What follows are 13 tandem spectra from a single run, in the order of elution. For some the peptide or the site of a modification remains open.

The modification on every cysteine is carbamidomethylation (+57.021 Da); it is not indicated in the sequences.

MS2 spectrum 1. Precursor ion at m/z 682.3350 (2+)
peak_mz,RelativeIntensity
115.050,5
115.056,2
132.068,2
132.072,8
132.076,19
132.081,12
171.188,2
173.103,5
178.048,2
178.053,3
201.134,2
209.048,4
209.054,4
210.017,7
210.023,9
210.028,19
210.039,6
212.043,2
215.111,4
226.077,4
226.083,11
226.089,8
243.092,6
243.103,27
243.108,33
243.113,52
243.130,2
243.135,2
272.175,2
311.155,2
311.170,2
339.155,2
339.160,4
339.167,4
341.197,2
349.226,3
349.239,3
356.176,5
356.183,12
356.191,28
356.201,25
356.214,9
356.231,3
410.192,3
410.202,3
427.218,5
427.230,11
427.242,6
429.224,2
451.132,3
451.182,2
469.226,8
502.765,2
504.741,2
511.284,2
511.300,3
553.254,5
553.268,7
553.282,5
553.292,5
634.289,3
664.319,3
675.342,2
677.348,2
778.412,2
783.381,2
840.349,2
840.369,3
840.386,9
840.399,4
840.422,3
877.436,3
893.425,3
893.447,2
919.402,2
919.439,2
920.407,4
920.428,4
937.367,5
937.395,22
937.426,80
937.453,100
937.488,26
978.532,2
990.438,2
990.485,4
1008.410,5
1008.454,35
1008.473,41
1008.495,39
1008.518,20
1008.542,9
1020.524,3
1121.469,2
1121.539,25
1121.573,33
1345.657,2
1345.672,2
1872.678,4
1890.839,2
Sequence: NQIAPGTEGGYTR (highly likely, 90%)
Labelled peaks:
m/z 215.111: a2
m/z 226.083: b2-NH3
m/z 243.108: b2
m/z 339.167: b3-NH3
m/z 356.191: b3
m/z 410.202: b4-NH3
m/z 427.230: b4
m/z 469.226: y9²⁺
m/z 504.741: y10²⁺
m/z 553.268: y5
m/z 840.386: y8
m/z 919.439: y9-H2O
m/z 920.407: y9-NH3
m/z 937.426: y9
m/z 1008.473: y10
m/z 1121.573: y11

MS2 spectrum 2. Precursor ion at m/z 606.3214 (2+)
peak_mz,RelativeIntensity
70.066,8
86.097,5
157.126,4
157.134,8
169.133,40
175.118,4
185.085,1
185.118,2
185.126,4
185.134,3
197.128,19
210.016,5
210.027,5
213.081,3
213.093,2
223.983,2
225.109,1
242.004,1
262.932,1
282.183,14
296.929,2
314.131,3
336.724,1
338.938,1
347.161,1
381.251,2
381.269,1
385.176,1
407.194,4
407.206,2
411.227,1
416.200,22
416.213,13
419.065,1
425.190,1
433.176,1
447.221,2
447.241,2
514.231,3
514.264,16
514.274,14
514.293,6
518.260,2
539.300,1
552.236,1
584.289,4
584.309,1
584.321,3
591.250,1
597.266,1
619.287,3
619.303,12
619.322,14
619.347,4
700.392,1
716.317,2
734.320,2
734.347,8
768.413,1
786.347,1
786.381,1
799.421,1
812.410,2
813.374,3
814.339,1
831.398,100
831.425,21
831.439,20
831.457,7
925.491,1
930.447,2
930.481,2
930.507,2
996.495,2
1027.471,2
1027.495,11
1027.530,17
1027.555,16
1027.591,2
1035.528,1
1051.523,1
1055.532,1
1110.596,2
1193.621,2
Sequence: ALPVPDTAGQSR (almost certain, 99%)
Labelled peaks:
m/z 70.066: imm. P
m/z 86.097: imm. L/I
m/z 157.134: a2
m/z 169.133: PV-CO internal
m/z 175.118: y1
m/z 185.126: b2
m/z 197.128: PV internal
m/z 282.183: b3
m/z 381.251: b4
m/z 385.176: PDTA internal
m/z 407.194: y8-H2O²⁺
m/z 416.200: y8²⁺
m/z 514.264: y10²⁺
m/z 518.260: y5
m/z 619.322: y6
m/z 734.347: y7
m/z 813.374: y8-H2O
m/z 831.398: y8
m/z 930.447: y9
m/z 1027.530: y10

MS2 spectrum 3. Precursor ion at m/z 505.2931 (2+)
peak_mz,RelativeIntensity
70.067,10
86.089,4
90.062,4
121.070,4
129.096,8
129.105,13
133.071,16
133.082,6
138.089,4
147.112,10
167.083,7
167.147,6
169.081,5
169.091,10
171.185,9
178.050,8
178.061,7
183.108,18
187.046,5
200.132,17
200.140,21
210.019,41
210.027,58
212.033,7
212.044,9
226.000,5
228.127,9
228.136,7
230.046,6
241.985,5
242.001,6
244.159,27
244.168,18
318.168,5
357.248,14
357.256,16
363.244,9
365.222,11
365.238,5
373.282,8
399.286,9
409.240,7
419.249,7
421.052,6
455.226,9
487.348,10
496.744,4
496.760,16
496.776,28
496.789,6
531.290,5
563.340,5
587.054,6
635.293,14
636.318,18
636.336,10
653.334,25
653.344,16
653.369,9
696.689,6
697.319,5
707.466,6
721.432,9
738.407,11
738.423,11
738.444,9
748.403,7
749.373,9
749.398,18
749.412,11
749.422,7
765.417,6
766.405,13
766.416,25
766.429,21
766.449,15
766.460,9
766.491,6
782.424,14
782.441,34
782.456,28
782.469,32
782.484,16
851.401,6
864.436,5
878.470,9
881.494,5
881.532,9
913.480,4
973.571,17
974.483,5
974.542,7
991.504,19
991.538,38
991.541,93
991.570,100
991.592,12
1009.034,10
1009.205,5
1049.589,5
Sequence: QVGPRDLPK (almost certain, 98%)
Labelled peaks:
m/z 70.067: imm. P
m/z 147.112: y1
m/z 200.140: a2
m/z 228.127: y4-NH3²⁺
m/z 228.136: b2
m/z 244.168: y2
m/z 318.168: b6-H2O²⁺
m/z 357.248: y3
m/z 496.776: parent-NH3²⁺
m/z 636.318: b6-NH3
m/z 653.334: b6
m/z 738.423: a7
m/z 748.403: b7-H2O
m/z 749.398: b7-NH3
m/z 765.417: y7-NH3
m/z 766.416: b7
m/z 782.456: y7
m/z 881.532: y8

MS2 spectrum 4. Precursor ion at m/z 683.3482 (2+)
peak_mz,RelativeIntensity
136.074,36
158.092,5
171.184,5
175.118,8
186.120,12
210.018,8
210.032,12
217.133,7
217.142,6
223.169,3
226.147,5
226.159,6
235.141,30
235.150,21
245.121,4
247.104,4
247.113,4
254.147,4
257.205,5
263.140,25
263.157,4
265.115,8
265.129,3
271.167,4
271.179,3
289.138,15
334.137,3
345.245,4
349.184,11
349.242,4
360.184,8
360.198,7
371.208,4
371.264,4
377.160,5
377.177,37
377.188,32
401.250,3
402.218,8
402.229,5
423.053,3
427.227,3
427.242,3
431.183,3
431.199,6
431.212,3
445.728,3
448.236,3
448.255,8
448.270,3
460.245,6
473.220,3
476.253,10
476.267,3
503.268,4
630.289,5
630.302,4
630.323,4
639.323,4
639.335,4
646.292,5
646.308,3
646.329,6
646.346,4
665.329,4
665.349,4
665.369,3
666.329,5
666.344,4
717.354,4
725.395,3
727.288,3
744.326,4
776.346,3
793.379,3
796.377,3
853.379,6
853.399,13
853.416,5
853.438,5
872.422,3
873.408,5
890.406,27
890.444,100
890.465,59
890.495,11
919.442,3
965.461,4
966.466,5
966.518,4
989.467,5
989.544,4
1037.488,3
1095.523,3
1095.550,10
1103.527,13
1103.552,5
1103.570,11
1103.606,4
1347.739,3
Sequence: YVNVPFGEAQNK (almost certain, 99%)
Labelled peaks:
m/z 136.074: imm. Y
m/z 235.141: a2
m/z 263.140: b2
m/z 349.184: a3
m/z 371.208: y3-H2O
m/z 377.177: b3
m/z 445.728: y8²⁺
m/z 448.255: a4
m/z 460.245: y4
m/z 476.253: b4
m/z 630.289: PFGEAQ internal
m/z 646.308: y6
m/z 776.346: y7-NH3
m/z 793.379: y7
m/z 872.422: y8-H2O
m/z 873.408: y8-NH3
m/z 890.444: y8
m/z 1103.552: y10

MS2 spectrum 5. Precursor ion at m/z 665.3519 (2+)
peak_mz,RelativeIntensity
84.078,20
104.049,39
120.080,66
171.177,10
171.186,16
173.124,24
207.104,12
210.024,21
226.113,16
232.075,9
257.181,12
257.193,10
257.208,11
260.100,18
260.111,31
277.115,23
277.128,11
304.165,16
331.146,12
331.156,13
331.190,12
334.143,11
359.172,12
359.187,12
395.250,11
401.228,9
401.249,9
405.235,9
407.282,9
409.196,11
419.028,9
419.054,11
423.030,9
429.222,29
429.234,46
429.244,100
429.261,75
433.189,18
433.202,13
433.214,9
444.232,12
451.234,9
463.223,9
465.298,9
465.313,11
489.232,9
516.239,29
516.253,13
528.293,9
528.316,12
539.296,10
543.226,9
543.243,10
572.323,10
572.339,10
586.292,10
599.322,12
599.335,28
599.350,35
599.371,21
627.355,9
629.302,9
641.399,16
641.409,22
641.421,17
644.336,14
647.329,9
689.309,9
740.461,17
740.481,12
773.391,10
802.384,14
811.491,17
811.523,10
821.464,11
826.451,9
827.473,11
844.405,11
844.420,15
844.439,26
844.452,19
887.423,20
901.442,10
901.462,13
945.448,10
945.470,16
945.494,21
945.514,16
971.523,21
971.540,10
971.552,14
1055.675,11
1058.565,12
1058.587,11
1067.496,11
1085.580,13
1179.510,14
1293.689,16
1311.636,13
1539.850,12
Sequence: AGMVCAVLVPQGK (almost certain, 99%)
Labelled peaks:
m/z 260.111: b3
m/z 359.172: b4
m/z 429.244: y4
m/z 528.316: y5
m/z 641.399: y6
m/z 689.309: b7
m/z 740.461: y7
m/z 802.384: b8
m/z 811.491: y8
m/z 901.462: b9
m/z 971.540: y9

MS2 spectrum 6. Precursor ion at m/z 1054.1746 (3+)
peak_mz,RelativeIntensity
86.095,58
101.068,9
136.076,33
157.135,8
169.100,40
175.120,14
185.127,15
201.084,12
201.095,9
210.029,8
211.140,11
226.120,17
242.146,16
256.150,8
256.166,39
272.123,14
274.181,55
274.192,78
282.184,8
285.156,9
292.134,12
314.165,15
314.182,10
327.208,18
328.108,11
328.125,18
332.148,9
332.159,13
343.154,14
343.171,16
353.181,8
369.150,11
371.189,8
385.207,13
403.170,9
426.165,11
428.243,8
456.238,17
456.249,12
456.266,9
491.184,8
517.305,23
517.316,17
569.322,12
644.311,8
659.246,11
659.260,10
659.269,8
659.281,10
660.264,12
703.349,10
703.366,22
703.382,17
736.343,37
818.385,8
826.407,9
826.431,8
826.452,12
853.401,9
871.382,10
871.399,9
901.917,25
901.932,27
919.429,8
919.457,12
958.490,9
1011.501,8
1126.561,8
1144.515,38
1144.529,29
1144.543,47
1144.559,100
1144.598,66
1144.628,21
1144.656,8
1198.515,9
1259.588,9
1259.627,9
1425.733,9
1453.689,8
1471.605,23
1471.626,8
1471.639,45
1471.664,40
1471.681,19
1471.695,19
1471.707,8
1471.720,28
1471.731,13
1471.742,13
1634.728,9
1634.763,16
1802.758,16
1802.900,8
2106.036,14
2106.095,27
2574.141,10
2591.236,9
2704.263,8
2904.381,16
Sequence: AAIAELQEQGYALPAYPDDPQTDADKDVR (almost certain, 99%)
Labelled peaks:
m/z 86.095: imm. L/I
m/z 136.076: imm. Y
m/z 175.120: y1
m/z 256.166: b3
m/z 274.192: y2
m/z 282.184: ALP internal
m/z 327.208: b4
m/z 332.159: PAY internal
m/z 385.207: AIAE internal
m/z 456.249: b5
m/z 517.305: y4
m/z 569.322: b6
m/z 659.269: PAYPDD internal
m/z 703.366: y6
m/z 736.343: y13²⁺
m/z 818.385: y7
m/z 826.431: b8
m/z 853.401: y15²⁺
m/z 901.917: y16²⁺
m/z 919.457: y8
m/z 1011.501: b10
m/z 1126.561: y10-H2O
m/z 1144.559: y10
m/z 1259.588: y11
m/z 1471.664: y13
m/z 1634.728: y14
m/z 2574.141: y23-H2O

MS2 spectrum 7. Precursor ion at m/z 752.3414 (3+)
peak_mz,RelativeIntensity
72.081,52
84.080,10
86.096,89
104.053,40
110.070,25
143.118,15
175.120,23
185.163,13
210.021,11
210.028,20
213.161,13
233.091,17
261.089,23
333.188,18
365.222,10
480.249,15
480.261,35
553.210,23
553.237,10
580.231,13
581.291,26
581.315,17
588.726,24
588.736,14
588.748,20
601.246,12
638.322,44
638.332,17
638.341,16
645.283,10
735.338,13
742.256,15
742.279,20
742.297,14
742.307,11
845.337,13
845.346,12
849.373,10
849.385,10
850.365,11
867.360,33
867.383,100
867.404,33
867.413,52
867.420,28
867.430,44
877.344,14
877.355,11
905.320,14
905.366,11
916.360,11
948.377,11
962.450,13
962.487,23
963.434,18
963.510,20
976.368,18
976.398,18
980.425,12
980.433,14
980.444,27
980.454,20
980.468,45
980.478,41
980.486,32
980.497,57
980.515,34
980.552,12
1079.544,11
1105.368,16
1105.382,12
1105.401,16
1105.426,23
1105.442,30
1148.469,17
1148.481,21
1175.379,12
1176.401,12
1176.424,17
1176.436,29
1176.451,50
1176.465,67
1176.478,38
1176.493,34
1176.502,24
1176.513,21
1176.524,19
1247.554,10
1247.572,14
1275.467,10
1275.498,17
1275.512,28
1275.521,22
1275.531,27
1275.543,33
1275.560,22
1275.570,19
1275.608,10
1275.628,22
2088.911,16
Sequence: MENETHYAEAVIDNGTFGTR (almost certain, 99%)
Labelled peaks:
m/z 72.081: imm. V
m/z 86.096: imm. L/I
m/z 104.053: imm. M
m/z 110.070: imm. H
m/z 175.120: y1
m/z 233.091: a2
m/z 261.089: b2
m/z 333.188: y3
m/z 480.261: y4
m/z 553.210: b9²⁺
m/z 580.231: b10-NH3²⁺
m/z 581.315: y5
m/z 588.736: b10²⁺
m/z 638.322: y6
m/z 735.338: y7-NH3
m/z 742.279: b6
m/z 849.385: y8-H2O
m/z 850.365: y8-NH3
m/z 867.404: y8
m/z 867.413: y16-H2O²⁺
m/z 962.487: y9-H2O
m/z 963.434: y9-NH3
m/z 976.368: b8
m/z 980.478: y9
m/z 1079.544: y10
m/z 1105.426: b9
m/z 1148.469: a10
m/z 1176.465: b10
m/z 1275.531: b11

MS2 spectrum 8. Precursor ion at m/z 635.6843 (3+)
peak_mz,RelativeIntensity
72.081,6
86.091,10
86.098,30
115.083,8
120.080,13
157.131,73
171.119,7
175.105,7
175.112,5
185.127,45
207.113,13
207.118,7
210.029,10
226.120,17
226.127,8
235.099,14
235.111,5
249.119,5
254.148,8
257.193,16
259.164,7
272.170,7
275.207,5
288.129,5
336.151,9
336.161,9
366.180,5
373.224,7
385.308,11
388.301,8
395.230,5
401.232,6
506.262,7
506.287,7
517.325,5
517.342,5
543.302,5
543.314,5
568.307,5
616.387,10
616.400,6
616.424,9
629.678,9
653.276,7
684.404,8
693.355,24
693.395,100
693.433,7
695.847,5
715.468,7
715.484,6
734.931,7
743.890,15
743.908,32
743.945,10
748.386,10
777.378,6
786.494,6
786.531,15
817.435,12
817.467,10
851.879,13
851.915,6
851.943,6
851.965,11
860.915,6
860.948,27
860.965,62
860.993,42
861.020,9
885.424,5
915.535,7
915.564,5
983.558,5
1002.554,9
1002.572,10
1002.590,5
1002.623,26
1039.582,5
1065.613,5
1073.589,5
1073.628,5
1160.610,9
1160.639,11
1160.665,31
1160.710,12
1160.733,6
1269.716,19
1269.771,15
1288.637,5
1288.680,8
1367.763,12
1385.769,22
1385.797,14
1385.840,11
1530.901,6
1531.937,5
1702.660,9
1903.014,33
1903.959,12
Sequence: ALSFTPQSASEAVVELKK (almost certain, 99%)
Labelled peaks:
m/z 72.081: imm. V
m/z 86.098: imm. L/I
m/z 120.080: imm. F
m/z 157.131: a2
m/z 185.127: b2
m/z 207.113: SF-CO internal
m/z 226.120: PQ internal
m/z 235.111: SF internal
m/z 254.148: b3-H2O
m/z 275.207: y2
m/z 517.342: y4
m/z 616.400: y5
m/z 629.678: parent-H2O³⁺
m/z 693.395: y13²⁺
m/z 715.468: y6
m/z 743.908: y14²⁺
m/z 786.494: y7
m/z 817.435: y15²⁺
m/z 851.965: y16-H2O²⁺
m/z 860.965: y16²⁺
m/z 915.564: y8
m/z 1002.590: y9
m/z 1073.628: y10
m/z 1160.665: y11
m/z 1367.763: y13-H2O
m/z 1385.769: y13

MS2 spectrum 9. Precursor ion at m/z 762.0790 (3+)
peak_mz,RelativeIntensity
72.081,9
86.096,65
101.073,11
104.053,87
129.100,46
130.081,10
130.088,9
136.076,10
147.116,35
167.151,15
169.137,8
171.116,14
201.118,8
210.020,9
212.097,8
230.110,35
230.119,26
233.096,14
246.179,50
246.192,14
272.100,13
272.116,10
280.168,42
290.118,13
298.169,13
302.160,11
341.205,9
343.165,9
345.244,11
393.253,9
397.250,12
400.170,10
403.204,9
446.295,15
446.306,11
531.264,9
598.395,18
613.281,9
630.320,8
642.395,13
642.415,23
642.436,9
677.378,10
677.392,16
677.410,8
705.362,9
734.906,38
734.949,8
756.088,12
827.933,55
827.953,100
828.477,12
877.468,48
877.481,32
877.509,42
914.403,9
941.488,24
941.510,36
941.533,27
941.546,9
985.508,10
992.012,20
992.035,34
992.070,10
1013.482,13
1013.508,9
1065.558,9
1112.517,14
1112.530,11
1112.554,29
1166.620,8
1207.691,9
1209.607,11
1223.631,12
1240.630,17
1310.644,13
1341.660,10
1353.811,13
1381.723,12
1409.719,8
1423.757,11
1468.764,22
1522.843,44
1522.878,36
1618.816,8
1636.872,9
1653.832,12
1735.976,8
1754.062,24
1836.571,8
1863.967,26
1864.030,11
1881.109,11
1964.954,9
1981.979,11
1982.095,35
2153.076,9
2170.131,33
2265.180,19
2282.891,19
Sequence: LGMTQVWDENNRVVPVTVVK (almost certain, 99%)
Labelled peaks:
m/z 72.081: imm. V
m/z 86.096: imm. L/I
m/z 104.053: imm. M
m/z 130.088: y1-NH3
m/z 171.116: b2
m/z 246.179: y2
m/z 290.118: GMT internal
m/z 345.244: y3
m/z 403.204: b4
m/z 446.295: y4
m/z 531.264: b5
m/z 630.320: b6
m/z 642.415: y6
m/z 677.392: y12²⁺
m/z 734.906: y13²⁺
m/z 827.953: y14²⁺
m/z 877.481: y15²⁺
m/z 914.403: b8-NH3
m/z 941.510: y16²⁺
m/z 992.035: y17²⁺
m/z 1353.811: y12
m/z 1636.872: y14-H2O
m/z 1735.976: y15-H2O
m/z 1864.030: y16-H2O
m/z 2153.076: y19-H2O

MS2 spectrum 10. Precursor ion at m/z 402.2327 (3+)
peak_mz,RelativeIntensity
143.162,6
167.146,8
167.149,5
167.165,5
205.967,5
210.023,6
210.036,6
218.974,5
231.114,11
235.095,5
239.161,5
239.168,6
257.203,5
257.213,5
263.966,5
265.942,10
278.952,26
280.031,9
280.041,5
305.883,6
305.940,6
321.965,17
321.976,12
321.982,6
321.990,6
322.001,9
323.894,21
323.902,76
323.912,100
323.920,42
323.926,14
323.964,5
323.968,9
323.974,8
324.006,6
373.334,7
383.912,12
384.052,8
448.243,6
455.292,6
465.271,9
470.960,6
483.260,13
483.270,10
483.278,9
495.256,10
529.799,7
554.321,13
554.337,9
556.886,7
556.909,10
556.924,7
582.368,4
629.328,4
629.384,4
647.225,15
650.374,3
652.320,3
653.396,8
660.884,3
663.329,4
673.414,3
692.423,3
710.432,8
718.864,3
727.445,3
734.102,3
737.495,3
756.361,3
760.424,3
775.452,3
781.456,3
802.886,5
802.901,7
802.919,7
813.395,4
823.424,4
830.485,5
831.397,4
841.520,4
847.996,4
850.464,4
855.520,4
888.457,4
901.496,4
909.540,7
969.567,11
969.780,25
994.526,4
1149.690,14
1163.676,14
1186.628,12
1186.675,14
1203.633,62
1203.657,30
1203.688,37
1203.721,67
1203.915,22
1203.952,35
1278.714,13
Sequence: RAPASVKNYAK (more likely than not, 75%)
Labelled peaks:
m/z 483.270: b5
m/z 495.256: y4
m/z 529.799: b10²⁺
m/z 692.423: b7-H2O
m/z 710.432: b7

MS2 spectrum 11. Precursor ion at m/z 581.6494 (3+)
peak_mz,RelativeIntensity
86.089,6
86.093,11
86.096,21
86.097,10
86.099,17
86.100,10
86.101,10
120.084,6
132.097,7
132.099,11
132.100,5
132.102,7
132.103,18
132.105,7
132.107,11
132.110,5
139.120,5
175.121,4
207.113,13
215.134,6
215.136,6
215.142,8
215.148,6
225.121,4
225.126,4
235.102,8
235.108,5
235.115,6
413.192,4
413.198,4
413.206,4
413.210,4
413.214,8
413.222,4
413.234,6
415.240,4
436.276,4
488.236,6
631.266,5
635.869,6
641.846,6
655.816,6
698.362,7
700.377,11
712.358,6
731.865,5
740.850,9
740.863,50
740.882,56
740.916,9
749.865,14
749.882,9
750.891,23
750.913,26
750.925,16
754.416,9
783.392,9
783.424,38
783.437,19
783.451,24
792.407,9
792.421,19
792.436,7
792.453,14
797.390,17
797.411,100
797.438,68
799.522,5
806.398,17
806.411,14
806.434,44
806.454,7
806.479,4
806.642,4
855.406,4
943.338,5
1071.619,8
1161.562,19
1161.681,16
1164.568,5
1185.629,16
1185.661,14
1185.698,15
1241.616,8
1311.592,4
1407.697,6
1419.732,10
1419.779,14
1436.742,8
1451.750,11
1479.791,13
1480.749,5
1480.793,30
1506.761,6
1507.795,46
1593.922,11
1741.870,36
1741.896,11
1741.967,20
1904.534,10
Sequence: ELTEERDAVRELGLI (highly likely, 90%)
Labelled peaks:
m/z 86.096: imm. L/I
m/z 132.102: y1
m/z 215.142: a2
m/z 225.121: b2-H2O
m/z 635.869: y11²⁺
m/z 655.816: b11-H2O²⁺
m/z 700.377: y12²⁺
m/z 712.358: b12-H2O²⁺
m/z 740.882: b13-H2O²⁺
m/z 749.882: b13²⁺
m/z 750.913: y13²⁺
m/z 797.411: b14-H2O²⁺
m/z 806.411: b14²⁺
m/z 1311.592: b11-NH3
m/z 1480.749: b13-H2O

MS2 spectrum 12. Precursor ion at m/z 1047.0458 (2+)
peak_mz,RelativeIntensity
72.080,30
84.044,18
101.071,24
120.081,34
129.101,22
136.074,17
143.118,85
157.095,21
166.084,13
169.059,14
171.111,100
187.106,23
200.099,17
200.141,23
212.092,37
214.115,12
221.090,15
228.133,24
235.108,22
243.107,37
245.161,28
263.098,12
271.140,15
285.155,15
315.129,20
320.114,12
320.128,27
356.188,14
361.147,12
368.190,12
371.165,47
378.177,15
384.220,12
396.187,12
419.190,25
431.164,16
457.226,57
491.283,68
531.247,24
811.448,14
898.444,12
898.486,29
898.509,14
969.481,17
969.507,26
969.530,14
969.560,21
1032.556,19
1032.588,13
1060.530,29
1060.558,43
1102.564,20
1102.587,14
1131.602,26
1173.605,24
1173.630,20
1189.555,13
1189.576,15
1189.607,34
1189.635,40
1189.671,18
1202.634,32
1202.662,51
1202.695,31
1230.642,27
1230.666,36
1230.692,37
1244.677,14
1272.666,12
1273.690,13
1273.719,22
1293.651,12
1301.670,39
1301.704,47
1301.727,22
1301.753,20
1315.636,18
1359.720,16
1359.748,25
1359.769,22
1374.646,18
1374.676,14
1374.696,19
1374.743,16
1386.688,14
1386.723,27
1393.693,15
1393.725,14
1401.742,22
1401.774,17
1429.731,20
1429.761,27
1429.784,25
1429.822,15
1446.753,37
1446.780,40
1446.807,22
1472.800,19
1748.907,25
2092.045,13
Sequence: AVGQGYASGLRGIAQDFGVNL (almost certain, 99%)
Labelled peaks:
m/z 72.080: imm. V
m/z 84.044: imm. Q-NH3
m/z 101.071: imm. Q
m/z 120.081: imm. F
m/z 136.074: imm. Y
m/z 143.118: a2
m/z 171.111: b2
m/z 200.141: a3
m/z 228.133: b3
m/z 271.140: GVN internal
m/z 285.155: VGQ internal
m/z 315.129: AQD internal
m/z 320.128: DFG internal
m/z 356.188: b4
m/z 396.187: b5-NH3
m/z 1032.556: a11
m/z 1060.558: b11
m/z 1189.635: y11
m/z 1202.662: a13
m/z 1230.666: b13
m/z 1301.704: b14
m/z 1359.748: y13
m/z 1401.774: a15
m/z 1429.731: y14-NH3
m/z 1429.761: b15
m/z 1446.780: y14

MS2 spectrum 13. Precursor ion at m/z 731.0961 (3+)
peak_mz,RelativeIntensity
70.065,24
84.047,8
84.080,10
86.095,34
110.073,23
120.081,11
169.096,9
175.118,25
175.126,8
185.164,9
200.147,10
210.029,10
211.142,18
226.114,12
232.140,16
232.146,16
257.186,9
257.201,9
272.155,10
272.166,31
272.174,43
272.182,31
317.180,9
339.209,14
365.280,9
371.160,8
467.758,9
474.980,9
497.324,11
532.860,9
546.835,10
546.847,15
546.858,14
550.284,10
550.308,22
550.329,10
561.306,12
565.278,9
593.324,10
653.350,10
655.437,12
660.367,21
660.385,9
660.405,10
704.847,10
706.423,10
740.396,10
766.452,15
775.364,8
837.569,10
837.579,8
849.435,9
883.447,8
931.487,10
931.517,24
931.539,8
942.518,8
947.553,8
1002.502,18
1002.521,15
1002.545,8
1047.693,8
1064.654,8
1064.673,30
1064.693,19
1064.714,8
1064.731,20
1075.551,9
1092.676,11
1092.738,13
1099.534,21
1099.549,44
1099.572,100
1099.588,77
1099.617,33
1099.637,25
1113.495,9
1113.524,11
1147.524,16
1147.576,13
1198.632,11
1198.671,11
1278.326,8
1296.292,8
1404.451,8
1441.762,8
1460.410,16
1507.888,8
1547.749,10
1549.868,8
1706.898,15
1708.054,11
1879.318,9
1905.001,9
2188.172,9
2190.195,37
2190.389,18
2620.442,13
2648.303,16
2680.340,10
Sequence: SRIGKLPIQVPAGVDVTIDGR (highly likely, 90%)
Labelled peaks:
m/z 70.065: imm. P
m/z 84.080: imm. K-NH3
m/z 86.095: imm. L/I
m/z 175.118: y1
m/z 232.140: y2
m/z 339.209: b3-H2O
m/z 546.847: b10²⁺
m/z 550.284: y11²⁺
m/z 561.306: y5
m/z 655.437: b6
m/z 660.367: y6
m/z 766.452: b15²⁺
m/z 931.487: y9
m/z 1002.521: y10
m/z 1064.693: a10
m/z 1092.676: b10
m/z 1099.572: y11
m/z 1198.632: y12

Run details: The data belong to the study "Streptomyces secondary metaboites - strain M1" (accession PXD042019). The sample material stems from Streptomyces globisporus. A Streptomyces globisporus isolate (strain M1) from the rhizosphere of a traditional medicinal plant was characterised as a source of antimicrobial secondary metabolites. Its intracellular proteome from mycelium of a three-day broth culture was profiled by a single label-free shotgun proteomics run. Enzymatic digestion was performed using trypsin. Mass spectrometer used: TripleTOF 5600.